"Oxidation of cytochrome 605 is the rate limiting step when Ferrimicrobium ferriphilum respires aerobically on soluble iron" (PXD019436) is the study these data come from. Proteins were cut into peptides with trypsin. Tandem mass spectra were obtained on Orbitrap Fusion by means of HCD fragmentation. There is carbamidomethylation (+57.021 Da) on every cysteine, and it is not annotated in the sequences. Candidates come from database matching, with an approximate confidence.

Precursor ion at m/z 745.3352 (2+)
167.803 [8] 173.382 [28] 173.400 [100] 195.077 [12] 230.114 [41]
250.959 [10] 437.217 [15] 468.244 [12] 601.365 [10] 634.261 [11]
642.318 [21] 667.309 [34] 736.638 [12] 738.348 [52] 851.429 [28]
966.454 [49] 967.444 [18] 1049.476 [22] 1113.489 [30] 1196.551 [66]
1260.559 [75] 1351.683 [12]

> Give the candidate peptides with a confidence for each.
  TQFM[+15.9949]DLATEFDR - 99%

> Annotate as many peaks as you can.
b2 230.114; y3 437.217; y5 667.309; y6 738.348; y7 851.429; y8 966.454; y9 1113.489; y10 1260.559

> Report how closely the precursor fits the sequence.
Error in ppm: +0.2 (calculated m/z 745.3350).

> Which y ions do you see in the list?
y3, y5, y6, y7, y8, y9 and y10.

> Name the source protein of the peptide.
NAD dependent epimerase/dehydratase family protein (FEAC_10160, A0A0D8FYD1), residues 43 to 54.